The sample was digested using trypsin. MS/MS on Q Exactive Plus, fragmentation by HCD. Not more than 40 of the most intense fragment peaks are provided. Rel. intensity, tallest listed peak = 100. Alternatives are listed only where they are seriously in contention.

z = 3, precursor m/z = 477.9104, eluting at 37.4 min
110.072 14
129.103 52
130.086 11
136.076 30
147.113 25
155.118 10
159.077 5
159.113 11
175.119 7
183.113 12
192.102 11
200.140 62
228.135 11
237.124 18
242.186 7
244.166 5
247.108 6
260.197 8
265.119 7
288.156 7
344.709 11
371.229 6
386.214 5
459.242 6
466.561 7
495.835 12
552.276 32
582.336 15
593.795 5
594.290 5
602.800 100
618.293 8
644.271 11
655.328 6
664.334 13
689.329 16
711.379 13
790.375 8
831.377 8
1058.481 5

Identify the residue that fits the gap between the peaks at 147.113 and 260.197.
Between the peaks lies a gap of 113.084, matching leucine or isoleucine (L/I), for which the residue mass is 113.084.

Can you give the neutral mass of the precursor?
First m/z − 1.00728, then × 3: 1430.709 Da.

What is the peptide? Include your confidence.
  NLTGENDGRSQIK (prob. 99%)

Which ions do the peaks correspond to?
129.103 (y1-H2O); 130.086 (y1-NH3); 147.113 (y1); 159.077 (internal TG); 200.140 (a2); 228.135 (b2); 242.186 (y2-H2O); 260.197 (y2); 344.709 (y6^2); 371.229 (y3-NH3); 459.242 (y8^2); 552.276 (y10^2); 593.795 (y11-H2O^2); 594.290 (y11-NH3^2); 602.800 (y11^2)

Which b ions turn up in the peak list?
b2.